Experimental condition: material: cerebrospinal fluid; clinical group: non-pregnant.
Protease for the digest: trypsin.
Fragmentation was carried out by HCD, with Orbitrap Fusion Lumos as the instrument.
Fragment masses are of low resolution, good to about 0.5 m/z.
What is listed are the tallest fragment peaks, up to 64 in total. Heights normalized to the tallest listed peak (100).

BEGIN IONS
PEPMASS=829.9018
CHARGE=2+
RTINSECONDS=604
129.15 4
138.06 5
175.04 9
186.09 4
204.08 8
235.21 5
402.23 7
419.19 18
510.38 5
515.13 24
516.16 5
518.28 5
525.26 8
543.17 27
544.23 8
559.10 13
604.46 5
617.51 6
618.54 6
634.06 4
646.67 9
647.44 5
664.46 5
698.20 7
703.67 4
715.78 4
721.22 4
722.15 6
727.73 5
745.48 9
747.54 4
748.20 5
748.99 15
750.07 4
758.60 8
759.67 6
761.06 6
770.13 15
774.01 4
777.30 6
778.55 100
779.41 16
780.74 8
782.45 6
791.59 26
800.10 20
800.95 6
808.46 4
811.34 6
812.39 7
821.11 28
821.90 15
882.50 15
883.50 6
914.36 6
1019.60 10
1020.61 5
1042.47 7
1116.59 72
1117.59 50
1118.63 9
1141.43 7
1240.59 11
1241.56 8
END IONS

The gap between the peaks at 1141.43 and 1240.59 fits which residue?
The difference is 99.16, which corresponds to valine (V), residue mass 99.07.

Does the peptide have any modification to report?
Nope.

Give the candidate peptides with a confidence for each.
SGSCAHPHHQVVPFR
Match confidence: very high, 99%

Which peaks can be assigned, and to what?
* 175.04 = y1
* 419.19 = y3
* 518.28 = y4
* 617.51 = y5
* 745.48 = y6
* 882.50 = y7
* 1019.60 = y8
* 510.38 = y8^2+
* 1116.59 = y9
* 559.10 = y9^2+
* 543.17 = b6
* 777.30 = b8
* 914.36 = b9
* 1042.47 = b10
* 1141.43 = b11
* 1240.59 = b12
* 402.23 = y3-NH3
* 748.99 = y13-H2O^2+
* 525.26 = b6-H2O
* 204.08 = a3
* 515.13 = a6
* 821.11 = p-H2O^2+
* 544.23 = b6 M+1
* 883.50 = y7 M+1
* 1020.61 = y8 M+1
* 1117.59 = y9 M+1
* 1241.56 = b12 M+1